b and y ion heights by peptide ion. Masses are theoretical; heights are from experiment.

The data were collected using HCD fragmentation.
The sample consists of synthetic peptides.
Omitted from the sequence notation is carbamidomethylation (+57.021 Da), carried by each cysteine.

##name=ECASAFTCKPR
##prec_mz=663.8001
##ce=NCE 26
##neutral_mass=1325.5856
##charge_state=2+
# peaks
175.119  76 y(1), 272.172  504 y(2), 290.081  492 b(2), 361.118  235 b(3),
400.267  93 y(3), 404.710  56 y(6)²⁺, 483.745  243 y(8)²⁺, 519.187  61 b(5),
519.263  313 y(9)²⁺, 560.297  295 y(4), 599.279  830 y(10)²⁺, 661.345  763 y(5),
808.413  917 y(6), 879.451  426 y(7), 966.483  999 y(8), 1037.520  966 y(9),
1055.428  76 b(9)
END

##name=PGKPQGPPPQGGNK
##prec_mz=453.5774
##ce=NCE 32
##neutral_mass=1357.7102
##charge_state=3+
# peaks
131.081  320 y(2)²⁺, 147.113  291 y(1), 331.685  325 b(7)²⁺, 349.185  188 y(7)²⁺,
375.199  185 y(4), 380.211  209 b(8)²⁺, 397.711  250 y(8)²⁺, 538.778  293 y(11)²⁺,
600.310  769 y(6), 602.825  191 y(12)²⁺, 631.336  377 y(13)²⁺, 662.362  136 b(7),
697.363  999 y(7), 794.416  235 y(8)
END

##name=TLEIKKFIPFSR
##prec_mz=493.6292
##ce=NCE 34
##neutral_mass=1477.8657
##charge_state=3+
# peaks
175.119  48 y(1), 215.139  265 b(2), 253.640  333 y(4)²⁺, 262.151  48 y(2),
310.182  5 y(5)²⁺, 344.182  79 b(3), 409.219  145 y(3), 430.766  13 b(7)²⁺,
447.763  38 y(7)²⁺, 457.266  14 b(4), 487.308  14 b(8)²⁺, 506.272  999 y(4),
511.811  93 y(8)²⁺, 568.353  39 y(9)²⁺, 585.361  4 b(5), 619.356  81 y(5),
632.874  135 y(10)²⁺, 689.416  39 y(11)²⁺, 713.456  22 b(6), 766.425  157 y(6),
860.524  33 b(7), 894.520  97 y(7), 973.608  14 b(8), 1022.615  20 y(8),
1135.699  1 y(9)
END

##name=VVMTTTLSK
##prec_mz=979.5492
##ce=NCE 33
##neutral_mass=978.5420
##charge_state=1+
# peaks
147.113  206 y(1), 199.144  856 b(2), 234.145  612 y(2), 330.185  327 b(3),
347.229  521 y(3), 431.232  466 b(4), 448.277  999 y(4), 532.280  181 b(5),
549.324  867 y(5), 650.372  520 y(6), 781.412  814 y(7), 833.444  143 b(8)
END

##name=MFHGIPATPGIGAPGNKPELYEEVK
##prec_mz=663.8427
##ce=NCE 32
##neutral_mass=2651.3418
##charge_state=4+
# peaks
147.113  126 y(1), 246.181  204 y(2), 342.170  27 b(6)²⁺, 375.224  34 y(3),
416.175  105 b(3), 428.213  63 b(8)²⁺, 455.232  33 y(7)²⁺, 468.245  151 y(12)³⁺,
473.197  261 b(4), 503.758  65 y(8)²⁺, 504.266  90 y(4), 505.250  54 b(10)²⁺,
561.792  15 b(11)²⁺, 567.806  41 y(9)²⁺, 586.281  742 b(5), 590.303  27 b(12)²⁺,
599.984  357 y(17)³⁺, 624.827  14 y(10)²⁺, 633.667  20 y(18)³⁺, 653.338  62 y(11)²⁺,
667.330  61 y(5), 683.333  20 b(6), 701.864  999 y(12)²⁺, 702.858  312 b(15)²⁺,
727.391  15 y(21)³⁺, 737.383  143 y(13)²⁺, 754.370  181 b(7), 765.894  548 y(14)²⁺,
780.414  56 y(6), 822.436  104 y(15)²⁺, 823.927  27 b(17)²⁺, 850.946  237 y(16)²⁺,
855.418  278 b(8), 899.473  334 y(17)²⁺, 909.456  27 y(7), 1006.509  539 y(8),
1009.492  147 b(10), 1122.576  12 b(11), 1134.604  51 y(9), 1179.598  13 b(12),
1305.668  25 y(11), 1402.721  102 y(12), 1404.709  24 b(15)
END

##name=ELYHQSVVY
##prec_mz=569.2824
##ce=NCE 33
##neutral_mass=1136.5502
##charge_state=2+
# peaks
182.081  999 y(1), 243.134  34 b(2), 281.150  409 y(2), 379.677  23 b(6)²⁺,
543.256  205 b(4), 671.315  318 b(5), 732.367  8 y(6), 758.347  466 b(6),
857.415  401 b(7), 895.431  18 y(7), 956.484  145 b(8)
END

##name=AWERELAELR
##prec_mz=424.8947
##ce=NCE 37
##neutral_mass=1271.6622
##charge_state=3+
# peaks
175.119  525 y(1), 258.124  122 b(2), 288.203  999 y(2), 417.246  194 y(3),
443.759  244 y(7)²⁺, 488.283  385 y(4), 493.241  7 b(8)²⁺, 508.280  716 y(8)²⁺,
543.267  65 b(4), 601.320  384 y(9)²⁺, 672.310  84 b(5), 730.409  223 y(6),
785.394  82 b(6)
END

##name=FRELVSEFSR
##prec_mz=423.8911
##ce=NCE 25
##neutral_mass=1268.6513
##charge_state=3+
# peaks
175.119  66 y(1), 205.113  30 y(3)²⁺, 217.113  5 b(3)²⁺, 262.151  147 y(2),
273.655  29 b(4)²⁺, 304.177  23 b(2), 313.151  65 y(5)²⁺, 323.190  17 b(5)²⁺,
366.706  45 b(6)²⁺, 409.219  667 y(3), 431.227  4 b(7)²⁺, 433.219  147 b(3),
538.262  293 y(4), 546.303  820 b(4), 625.294  999 y(5), 645.372  375 b(5),
724.362  31 y(6), 732.404  84 b(6), 861.446  65 b(7)
END

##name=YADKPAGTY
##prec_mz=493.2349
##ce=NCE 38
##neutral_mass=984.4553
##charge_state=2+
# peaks
182.081  878 y(1), 235.108  279 b(2), 283.129  175 y(2), 340.150  53 y(3),
350.135  91 b(3), 411.187  37 y(4), 508.240  999 y(5), 636.335  130 y(6),
703.341  54 b(7), 751.362  283 y(7), 804.389  158 b(8), 822.399  297 y(8)
END

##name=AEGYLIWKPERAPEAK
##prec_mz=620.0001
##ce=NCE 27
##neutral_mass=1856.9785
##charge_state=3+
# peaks
147.113  66 y(1), 201.087  336 b(2), 218.150  219 y(2), 258.108  140 b(3),
336.195  5 y(6)²⁺, 421.172  60 b(4), 444.245  19 y(4), 449.243  61 y(8)²⁺,
513.291  112 y(9)²⁺, 515.282  12 y(5), 534.256  53 b(5), 606.330  315 y(10)²⁺,
647.340  35 b(6), 662.872  386 y(11)²⁺, 671.383  8 y(6), 707.878  4 b(12)²⁺,
719.414  415 y(12)²⁺, 756.404  24 b(13)²⁺, 800.426  9 y(7), 800.946  107 y(13)²⁺,
820.925  207 b(14)²⁺, 829.457  999 y(14)²⁺, 833.419  15 b(7), 856.444  31 b(15)²⁺,
893.978  115 y(15)²⁺, 897.479  225 y(8), 1025.574  41 y(9), 1211.653  38 y(10),
1324.737  5 y(11)
END